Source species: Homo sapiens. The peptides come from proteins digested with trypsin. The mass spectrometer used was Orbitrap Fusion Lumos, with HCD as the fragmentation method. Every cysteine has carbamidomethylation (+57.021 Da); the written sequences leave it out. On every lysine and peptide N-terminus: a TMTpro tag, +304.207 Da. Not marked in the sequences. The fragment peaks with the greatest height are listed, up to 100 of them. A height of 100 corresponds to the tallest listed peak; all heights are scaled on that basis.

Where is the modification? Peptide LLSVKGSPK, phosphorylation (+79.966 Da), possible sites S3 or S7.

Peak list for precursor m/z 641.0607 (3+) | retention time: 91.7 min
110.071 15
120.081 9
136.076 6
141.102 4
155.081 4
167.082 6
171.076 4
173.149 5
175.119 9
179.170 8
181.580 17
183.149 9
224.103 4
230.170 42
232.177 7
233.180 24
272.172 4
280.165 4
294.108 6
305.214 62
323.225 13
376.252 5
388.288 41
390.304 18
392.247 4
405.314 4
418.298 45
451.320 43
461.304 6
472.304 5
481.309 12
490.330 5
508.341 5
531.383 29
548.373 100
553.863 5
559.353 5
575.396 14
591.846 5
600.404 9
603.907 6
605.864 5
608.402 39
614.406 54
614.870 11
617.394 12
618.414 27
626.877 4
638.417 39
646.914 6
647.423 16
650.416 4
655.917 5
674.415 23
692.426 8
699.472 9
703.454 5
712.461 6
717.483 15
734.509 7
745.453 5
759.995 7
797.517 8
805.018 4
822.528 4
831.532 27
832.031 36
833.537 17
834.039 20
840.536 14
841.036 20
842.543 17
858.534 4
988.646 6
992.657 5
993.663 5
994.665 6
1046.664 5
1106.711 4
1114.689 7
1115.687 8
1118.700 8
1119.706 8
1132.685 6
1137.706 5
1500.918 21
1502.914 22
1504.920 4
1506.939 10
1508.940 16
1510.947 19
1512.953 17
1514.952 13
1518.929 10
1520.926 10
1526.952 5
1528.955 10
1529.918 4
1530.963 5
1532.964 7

Site: S7. Peptide: LLSVKGS[Phospho]PK. S7 accounts for b5++ at 575.396, b3 at 618.414 and b4 at 717.483, which S3 cannot do.

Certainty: very high
Annotation:
mz,ion
305.214,whole tag
390.304,a1
418.298,b1
451.320,y1
531.383,b2
548.373,y2
553.863,y5-H3PO4++
575.396,b5++
600.404,b3-H2O
603.907,b6++
608.402,p-H3PO4+++
617.394,y3-H3PO4
618.414,b3
638.417,b7-H3PO4++
646.914,y7-H3PO4++
674.415,y4-H3PO4
699.472,b4-H2O
703.454,y8-H3PO4++
717.483,b4
1106.711,y5-H3PO4